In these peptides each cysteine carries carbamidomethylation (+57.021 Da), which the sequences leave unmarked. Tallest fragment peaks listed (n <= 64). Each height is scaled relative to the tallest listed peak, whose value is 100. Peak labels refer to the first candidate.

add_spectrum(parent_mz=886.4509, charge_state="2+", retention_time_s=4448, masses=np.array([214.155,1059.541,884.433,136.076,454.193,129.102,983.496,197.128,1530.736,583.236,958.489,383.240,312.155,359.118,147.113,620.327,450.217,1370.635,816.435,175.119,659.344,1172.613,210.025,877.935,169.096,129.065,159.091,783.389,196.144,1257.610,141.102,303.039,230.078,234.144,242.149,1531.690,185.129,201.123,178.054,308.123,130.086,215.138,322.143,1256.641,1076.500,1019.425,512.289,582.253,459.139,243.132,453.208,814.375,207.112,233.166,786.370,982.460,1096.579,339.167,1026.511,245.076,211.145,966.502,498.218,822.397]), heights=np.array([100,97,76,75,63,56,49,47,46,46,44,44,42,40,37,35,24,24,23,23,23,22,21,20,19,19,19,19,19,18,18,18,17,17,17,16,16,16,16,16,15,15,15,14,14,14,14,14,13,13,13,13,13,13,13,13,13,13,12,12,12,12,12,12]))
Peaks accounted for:
147.113	y1
383.240	y3
512.289	y4
659.344	y5
958.489	y8
1059.541	y9
1172.613	y10
1530.736	y13
242.149	b2
129.102	y1-H2O
130.086	y1-NH3
339.167	b3-NH3
453.208	b4-H2O
454.193	b4-NH3
582.253	b5-H2O
583.236	b5-NH3
982.460	b9-H2O
214.155	a2
877.935	precursor-NH3++
359.118	int(NDE)
Top candidate: QINDEITADIFEHVK, probability 0.99
Mods: none | Formula: C78H122N20O27 | Theoretical neutral mass: 1770.8788 Da | Bond coverage: 8 of 14 | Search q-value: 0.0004 | Stretches of unproven order: Q1-I2, N3-E5, A8-I10, H13-V14

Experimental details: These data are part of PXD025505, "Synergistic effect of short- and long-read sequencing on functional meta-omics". Recorded for this sample: organism: human gut metagenome; material: feces; clinical group: healthy; extract: protein fraction from sequential DNA/RNA/protein extraction, in-gel tryptic digest. Protein digestion was performed with trypsin. Mass spectrometer: Q Exactive HF.